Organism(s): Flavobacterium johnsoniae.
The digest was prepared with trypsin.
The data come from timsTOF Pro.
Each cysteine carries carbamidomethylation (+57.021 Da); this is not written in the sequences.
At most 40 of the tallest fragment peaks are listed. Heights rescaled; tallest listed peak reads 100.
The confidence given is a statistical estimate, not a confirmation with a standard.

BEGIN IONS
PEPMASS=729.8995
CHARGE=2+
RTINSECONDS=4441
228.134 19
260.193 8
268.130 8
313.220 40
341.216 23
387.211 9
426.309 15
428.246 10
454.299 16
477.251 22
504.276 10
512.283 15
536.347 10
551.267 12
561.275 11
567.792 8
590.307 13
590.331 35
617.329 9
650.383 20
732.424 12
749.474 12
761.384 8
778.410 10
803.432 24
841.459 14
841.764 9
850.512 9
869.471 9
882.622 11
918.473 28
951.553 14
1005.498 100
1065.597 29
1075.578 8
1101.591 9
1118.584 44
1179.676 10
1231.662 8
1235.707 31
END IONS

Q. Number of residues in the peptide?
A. 14 residues.

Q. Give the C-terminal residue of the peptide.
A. Lysine (K).

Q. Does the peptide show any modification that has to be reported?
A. No modifications to list.

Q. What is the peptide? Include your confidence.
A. GGIILSDNVLWSGK
Posterior probability: 99%

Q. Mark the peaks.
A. y4 = 477.251, y5 = 590.331, y7 = 803.432, y8 = 918.473, y9 = 1005.498, y10 = 1118.584, y11 = 1231.662, b3 = 228.134, b4 = 341.216, b5 = 454.299, b9 = 869.471, a5 = 426.309

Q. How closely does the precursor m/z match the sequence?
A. theoretical_mz=729.9012; error=-2.3 ppm.